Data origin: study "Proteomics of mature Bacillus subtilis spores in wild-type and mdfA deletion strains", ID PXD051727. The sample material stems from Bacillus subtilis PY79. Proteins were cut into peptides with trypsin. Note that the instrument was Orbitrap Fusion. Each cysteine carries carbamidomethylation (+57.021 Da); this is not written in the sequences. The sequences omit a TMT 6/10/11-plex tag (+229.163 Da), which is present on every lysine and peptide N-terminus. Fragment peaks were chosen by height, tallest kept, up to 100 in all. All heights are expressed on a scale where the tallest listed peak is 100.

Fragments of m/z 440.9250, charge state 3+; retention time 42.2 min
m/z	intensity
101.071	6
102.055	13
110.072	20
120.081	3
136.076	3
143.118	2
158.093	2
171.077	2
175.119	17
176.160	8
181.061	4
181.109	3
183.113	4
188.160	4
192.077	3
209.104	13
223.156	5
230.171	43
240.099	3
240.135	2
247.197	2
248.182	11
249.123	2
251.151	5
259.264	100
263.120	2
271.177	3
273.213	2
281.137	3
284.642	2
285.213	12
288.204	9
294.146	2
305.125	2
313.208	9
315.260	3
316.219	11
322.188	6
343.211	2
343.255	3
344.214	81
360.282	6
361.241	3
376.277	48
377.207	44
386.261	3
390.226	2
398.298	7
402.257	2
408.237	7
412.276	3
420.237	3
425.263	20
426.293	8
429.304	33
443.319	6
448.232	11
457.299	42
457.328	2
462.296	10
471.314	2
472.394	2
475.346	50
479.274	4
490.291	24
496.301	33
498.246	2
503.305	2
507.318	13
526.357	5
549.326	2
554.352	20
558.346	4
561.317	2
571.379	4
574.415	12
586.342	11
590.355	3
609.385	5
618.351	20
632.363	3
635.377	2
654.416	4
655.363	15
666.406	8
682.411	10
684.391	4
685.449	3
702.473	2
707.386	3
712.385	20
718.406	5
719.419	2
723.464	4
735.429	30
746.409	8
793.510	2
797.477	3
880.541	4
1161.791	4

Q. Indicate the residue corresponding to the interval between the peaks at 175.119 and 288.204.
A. Difference 113.085, in line with leucine or isoleucine (L/I) (residue mass 113.084).

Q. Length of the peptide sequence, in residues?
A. Its length is 10 residues.

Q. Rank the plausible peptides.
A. NIES(-18.01)GIAHIR - 90%

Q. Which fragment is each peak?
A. 102.06 imm E | 110.07 imm H | 158.09 y1-NH3 | 175.12 y1 | 230.17 tag ion | 240.14 int(S(-18.01)GI) | 271.18 y2-NH3 | 288.20 y2 | 316.22 a1 | 322.19 int(IAH) | 344.21 b1 | 408.24 y3-NH3 | 425.26 y3 | 429.30 a2 | 457.30 b2 | 479.27 y4-NH3 | 496.30 y4 | 558.35 a3 | 586.34 b3 | 609.39 y5 | 655.36 b4 | 666.41 y6 | 684.39 a5 | 712.39 b5 | 718.41 y7-NH3 | 735.43 y7